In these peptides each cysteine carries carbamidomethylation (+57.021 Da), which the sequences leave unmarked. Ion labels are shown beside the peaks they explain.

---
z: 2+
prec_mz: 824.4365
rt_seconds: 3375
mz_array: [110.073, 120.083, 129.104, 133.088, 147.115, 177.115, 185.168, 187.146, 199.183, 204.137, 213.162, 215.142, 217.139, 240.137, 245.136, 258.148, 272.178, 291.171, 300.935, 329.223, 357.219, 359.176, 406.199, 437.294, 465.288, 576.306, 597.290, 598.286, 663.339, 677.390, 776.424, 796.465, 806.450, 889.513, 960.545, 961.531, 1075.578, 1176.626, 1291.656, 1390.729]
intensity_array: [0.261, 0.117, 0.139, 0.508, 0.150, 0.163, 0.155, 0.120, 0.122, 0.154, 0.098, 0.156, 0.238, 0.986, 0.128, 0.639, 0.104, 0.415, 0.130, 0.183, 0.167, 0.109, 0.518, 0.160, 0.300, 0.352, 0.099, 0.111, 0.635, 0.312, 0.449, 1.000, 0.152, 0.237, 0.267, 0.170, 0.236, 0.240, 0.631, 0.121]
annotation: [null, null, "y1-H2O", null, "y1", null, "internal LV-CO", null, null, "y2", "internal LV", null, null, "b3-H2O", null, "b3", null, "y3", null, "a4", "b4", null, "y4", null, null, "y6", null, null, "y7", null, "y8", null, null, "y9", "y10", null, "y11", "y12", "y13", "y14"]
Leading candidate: GSLVDTDALLSGLN[Deamidated]SGK (prob. 99%)
Elemental formula: C69H118N18O28
Precursor mass error: +13.4 ppm
Matched intensity: 60%
Bonds covered: 13 of 16
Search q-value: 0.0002
Residues whose order the peaks leave open: G1-L3, G12-L13

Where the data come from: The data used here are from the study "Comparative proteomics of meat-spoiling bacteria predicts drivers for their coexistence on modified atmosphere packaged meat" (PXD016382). Recorded for this sample: material: bacterial cells; medium: meat simulation medium; time: exponential growth phase. Digestion was done with trypsin. Instrument: Q Exactive HF-X; fragmentation: HCD.